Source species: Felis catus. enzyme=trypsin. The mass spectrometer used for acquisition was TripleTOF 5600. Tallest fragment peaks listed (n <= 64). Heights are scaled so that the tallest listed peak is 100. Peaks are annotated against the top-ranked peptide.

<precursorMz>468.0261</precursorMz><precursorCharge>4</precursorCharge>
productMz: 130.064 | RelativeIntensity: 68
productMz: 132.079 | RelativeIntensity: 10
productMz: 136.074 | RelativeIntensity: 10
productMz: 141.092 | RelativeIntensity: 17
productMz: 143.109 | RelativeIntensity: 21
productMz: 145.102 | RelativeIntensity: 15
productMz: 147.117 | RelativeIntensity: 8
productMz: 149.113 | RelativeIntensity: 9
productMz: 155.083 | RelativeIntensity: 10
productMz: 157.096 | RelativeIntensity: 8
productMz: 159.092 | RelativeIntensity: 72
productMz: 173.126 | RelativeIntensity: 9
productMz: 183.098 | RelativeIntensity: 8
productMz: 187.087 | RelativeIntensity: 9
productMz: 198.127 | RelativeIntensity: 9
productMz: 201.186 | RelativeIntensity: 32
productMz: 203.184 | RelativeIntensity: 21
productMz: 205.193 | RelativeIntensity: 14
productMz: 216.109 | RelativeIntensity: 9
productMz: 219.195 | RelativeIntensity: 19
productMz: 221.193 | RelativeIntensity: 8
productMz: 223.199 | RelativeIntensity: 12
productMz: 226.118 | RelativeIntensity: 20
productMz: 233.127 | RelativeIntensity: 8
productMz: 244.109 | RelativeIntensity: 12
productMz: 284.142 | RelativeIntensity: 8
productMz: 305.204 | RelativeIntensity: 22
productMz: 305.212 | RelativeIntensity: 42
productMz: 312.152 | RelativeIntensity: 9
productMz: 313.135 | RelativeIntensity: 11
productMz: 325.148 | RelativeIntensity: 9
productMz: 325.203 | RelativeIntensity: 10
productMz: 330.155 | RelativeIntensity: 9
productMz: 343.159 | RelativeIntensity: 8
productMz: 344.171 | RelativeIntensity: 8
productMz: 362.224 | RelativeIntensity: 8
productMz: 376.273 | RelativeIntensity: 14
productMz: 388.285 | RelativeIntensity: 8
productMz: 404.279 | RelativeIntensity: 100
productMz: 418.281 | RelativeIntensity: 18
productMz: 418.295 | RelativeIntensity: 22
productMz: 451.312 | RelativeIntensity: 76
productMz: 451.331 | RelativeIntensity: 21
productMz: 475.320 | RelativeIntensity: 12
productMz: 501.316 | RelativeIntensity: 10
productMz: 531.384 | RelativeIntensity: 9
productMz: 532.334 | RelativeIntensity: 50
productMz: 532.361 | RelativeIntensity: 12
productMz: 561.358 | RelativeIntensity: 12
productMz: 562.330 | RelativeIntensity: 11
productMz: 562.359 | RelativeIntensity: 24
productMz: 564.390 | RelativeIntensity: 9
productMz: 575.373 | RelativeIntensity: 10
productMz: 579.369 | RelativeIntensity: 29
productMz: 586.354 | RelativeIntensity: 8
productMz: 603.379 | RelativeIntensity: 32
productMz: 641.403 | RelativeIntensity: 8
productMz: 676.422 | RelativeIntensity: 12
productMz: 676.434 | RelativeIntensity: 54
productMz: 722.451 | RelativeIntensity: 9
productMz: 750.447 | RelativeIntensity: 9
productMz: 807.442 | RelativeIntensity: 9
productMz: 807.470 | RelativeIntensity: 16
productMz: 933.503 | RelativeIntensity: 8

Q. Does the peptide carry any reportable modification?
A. Yep: an iTRAQ 8-plex tag on the N-terminus and an iTRAQ 8-plex tag on K11.

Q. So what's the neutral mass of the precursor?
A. 1868.075 Da, i.e. (m/z − 1.00728) × 4.

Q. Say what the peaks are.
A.
451.31,y1 +K(+304.21)
579.37,y2 +Q
676.43,y3 +P
404.28,b1 +(+304.21)-V
532.33,b2 +Q
603.38,b3 +A
750.45,b4 +F
807.47,b5 +G
562.36,y2-NH3
586.35,b3-NH3
575.37,a3
722.45,a4
226.12,internal-PQ
244.11,internal-GW
159.09,imm(W)
305.21,intact tag

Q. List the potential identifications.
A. (+304.21)-VQAFGWSLPQK(+304.21) - secure, 99%